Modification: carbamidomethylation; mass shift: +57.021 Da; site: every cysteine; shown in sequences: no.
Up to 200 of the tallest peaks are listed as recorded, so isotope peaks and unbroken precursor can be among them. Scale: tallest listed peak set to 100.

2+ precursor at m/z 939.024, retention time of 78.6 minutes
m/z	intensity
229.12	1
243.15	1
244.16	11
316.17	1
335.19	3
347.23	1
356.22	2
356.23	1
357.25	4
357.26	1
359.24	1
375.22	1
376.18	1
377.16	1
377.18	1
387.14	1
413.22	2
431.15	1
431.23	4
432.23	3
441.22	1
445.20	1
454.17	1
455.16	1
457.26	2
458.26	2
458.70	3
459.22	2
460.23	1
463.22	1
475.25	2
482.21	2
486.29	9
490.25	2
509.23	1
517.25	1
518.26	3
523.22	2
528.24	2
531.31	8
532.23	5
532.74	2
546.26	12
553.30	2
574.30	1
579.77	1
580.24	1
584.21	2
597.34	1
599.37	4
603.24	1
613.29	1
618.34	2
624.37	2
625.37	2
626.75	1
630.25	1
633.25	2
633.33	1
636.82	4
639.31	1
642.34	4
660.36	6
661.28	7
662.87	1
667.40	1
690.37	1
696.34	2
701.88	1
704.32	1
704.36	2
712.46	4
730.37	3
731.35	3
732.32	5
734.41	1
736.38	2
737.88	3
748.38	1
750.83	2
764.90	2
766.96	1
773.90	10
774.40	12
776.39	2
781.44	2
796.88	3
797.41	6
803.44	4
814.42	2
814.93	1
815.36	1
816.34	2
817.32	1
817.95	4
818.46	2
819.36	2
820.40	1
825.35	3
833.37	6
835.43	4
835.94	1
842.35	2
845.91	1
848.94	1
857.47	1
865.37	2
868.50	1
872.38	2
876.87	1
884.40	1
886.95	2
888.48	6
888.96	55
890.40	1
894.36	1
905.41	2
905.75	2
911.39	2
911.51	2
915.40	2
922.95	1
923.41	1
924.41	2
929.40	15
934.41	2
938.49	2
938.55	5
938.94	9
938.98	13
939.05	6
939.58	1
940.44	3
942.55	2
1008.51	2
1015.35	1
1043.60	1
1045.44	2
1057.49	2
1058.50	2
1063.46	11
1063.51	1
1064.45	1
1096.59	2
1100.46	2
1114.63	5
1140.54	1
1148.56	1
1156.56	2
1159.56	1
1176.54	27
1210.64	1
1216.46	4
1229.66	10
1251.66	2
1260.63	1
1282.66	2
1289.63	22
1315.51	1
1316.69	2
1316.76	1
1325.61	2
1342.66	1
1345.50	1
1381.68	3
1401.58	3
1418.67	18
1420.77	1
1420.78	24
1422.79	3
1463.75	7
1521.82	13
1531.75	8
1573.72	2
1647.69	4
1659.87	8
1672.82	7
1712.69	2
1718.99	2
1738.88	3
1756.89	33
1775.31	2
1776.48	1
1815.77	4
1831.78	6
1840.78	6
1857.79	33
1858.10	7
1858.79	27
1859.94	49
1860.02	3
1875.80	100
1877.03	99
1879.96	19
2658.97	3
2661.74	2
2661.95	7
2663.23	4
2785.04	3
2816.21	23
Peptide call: LEITPLNSVIHVGEDLK, probability 0.90
Mods: none | Elemental formula: C84H141N21O27 | Monoisotopic mass: 1876.0306 Da | Explained intensity: 16% | Cleavages seen: 9 of 16 | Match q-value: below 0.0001 | Neutral mass: 1876.033 Da
Explained peaks:
b3: 356.22
y3: 375.22
b4: 457.26
y6-H2O: 642.34
y6: 660.36
b6: 667.40
y13-H2O(2+): 701.88
b7: 781.44
y7: 797.41
y15(2+): 817.95
y15(2+)+i: 818.46
y10: 1096.59
y11: 1210.64
b12: 1316.76
y13: 1420.78
y14: 1521.82
p: 1877.03

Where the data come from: Protease: trypsin. Mass spectrometer: timsTOF Pro.